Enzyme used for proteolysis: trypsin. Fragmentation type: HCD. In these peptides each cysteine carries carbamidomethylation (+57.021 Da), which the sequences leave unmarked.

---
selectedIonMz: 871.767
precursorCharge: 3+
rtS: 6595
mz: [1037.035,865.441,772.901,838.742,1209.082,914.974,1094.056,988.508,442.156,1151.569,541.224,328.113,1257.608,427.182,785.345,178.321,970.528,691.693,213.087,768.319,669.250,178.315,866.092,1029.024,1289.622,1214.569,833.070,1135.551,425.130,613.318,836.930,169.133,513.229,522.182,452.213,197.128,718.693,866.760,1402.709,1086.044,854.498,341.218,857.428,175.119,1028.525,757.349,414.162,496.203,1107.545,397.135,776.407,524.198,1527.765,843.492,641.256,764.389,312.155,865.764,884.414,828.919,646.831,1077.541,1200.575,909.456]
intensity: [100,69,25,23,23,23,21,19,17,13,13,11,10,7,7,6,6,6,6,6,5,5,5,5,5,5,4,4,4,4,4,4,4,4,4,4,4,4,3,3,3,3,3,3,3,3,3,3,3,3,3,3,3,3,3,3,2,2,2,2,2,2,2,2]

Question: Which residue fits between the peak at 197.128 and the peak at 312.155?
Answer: Difference 115.027, in line with aspartate (D) (residue mass 115.027).

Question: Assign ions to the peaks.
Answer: y1 +R 175.119 | y7 909.456 | y9 +PE 1135.551 | y13++ 772.901 | y14++ +Q 836.930 | y15++ +G 865.441 | y16++ +V 914.974 | y17++ +F 988.508 | y18++ +P 1037.035 | y19++ +N 1094.056 | y20++ +D 1151.569 | y21++ +D 1209.082 | y22++ +P 1257.608 | y22+++ 838.742 | b2 +VP 197.128 | b3 +D 312.155 | b4 +D 427.182 | b5 +N 541.224 | b7 +PF 785.345 | b8 +V 884.414 | y13-NH3 1527.765 | y13-NH3++ 764.389 | y18-NH3++ 1028.525 | y21-NH3++ 1200.575 | b5-NH3 524.198 | b7-NH3 768.319 | a2 169.133 | a5 513.229 | a7 757.349 | parent-H2O+++ 865.764 | parent-NH3+++ 866.092 | internal-PD 213.087 | internal-PDD 328.113 | internal-PDDN 442.156 | y18-NH3++ isotope 1029.024

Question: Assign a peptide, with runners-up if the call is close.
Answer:
#1 VPDDNPFVGQPGVRPEIWSYGQR (prob. 99%)